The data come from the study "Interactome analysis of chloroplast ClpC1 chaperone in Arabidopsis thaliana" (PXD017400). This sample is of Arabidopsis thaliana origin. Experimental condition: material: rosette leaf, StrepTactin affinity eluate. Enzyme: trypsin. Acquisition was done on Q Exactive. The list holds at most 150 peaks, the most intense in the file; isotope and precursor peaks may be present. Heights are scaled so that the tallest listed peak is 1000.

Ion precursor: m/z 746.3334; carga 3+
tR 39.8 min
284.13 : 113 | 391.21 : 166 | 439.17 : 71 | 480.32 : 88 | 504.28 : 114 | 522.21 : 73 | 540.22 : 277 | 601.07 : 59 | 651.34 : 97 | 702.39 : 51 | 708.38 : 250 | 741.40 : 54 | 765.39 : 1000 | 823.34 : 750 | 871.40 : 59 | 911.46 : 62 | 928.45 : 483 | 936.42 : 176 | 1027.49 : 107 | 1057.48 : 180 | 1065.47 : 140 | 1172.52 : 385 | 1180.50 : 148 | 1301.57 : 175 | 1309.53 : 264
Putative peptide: HWDTPADLEDEYGGFLSER
Probability: 0.99
PTMs: none | Calculated monoisotopic mass: 2235.9709 Da | Intensity explained: 86% | Measured neutral mass: 2235.978 Da | Peptide ends: one end was not made by the enzyme
Peak identities: y4 (504.28), y5 (651.34), y6 (708.38), y7 (765.39), y8 (928.45), y9 (1057.48), y10 (1172.52), y11 (1301.57), b3 (439.17), b4 (540.22), b7 (823.34), b8 (936.42), b9 (1065.47), b10 (1180.50), b11 (1309.53), b4-H2O (522.21)